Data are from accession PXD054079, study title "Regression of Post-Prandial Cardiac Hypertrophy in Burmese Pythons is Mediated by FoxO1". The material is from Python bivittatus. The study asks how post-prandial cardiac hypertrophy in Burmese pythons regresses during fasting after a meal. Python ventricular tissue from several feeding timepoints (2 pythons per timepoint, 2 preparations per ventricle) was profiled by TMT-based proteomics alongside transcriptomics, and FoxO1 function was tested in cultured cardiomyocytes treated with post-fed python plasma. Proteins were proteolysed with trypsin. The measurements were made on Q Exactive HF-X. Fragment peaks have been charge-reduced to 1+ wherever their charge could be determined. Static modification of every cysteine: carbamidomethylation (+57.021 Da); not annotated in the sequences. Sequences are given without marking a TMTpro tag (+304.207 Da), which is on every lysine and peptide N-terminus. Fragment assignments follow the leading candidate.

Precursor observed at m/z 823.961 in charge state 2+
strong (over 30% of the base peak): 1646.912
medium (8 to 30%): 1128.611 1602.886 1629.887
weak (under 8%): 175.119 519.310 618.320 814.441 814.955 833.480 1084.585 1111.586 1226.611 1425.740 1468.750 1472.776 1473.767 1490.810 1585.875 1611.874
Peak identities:
y1 +R	175.119
y6	618.320
y8 +PV	814.441
y11 +TGR	1128.611
b2 +VD	519.310
b5 +TGR	833.480
y11-NH3	1111.586
y12-NH3	1226.611
precursor-H2O++	814.955
precursor	1646.912
Likeliest peptide: VDTGRPVPGTSTR (0.90)
Mods: only the fixed ones; Chemical formula: C63[13C]7H120N20[15N]2O23; Matched intensity: 73%; Cleavages seen: 4 of 12; Protein match: SPARC-related modular calcium-binding protein 1-like isoform X1 (LOC103057598, A0A9F5ILV8); Measured neutral mass: 1645.907 Da